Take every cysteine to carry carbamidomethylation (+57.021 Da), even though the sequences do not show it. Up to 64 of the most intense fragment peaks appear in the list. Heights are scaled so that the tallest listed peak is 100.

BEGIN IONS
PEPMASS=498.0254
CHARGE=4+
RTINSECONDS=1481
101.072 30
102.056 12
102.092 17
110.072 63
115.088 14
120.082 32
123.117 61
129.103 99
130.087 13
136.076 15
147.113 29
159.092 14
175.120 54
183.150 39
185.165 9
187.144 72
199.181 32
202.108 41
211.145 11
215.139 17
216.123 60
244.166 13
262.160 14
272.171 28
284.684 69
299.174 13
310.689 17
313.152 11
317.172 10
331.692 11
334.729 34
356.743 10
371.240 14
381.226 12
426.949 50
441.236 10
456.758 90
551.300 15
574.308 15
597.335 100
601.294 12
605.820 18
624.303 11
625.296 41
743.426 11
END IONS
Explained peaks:
y1 175.120
y2 272.171
y3 371.240
y5 597.335
y5²⁺ 299.174
b6²⁺ 381.226
y10-H2O²⁺ 605.820
imm. Q 101.072
imm. E 102.056
imm. H 110.072
imm. W 159.092
Interpretation: HKWVPLQIDM[Oxidation]KPEVPR
Confidence: 90%
Also possible: none
PTMs: oxidation on M10; Molecular formula: C91H145N25O23S; Calculated monoisotopic mass: 1988.0666 Da; Intensity explained: 26%; Measured neutral mass: 1988.072 Da; Order not fixed by the main ion series: H1-L6, Q7-K11, P12-E13

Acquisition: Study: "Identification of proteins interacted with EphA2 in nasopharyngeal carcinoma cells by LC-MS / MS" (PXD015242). The material is from Homo sapiens. Experimental condition: strain: 5-8F nasopharyngeal carcinoma cell line; material: cell lysate; health: nasopharyngeal carcinoma; extract: anti-EphA2 co-immunoprecipitate, SDS-PAGE in-gel tryptic digest. Proteins were subjected to digestion with trypsin. Data were collected with HCD fragmentation on Q Exactive.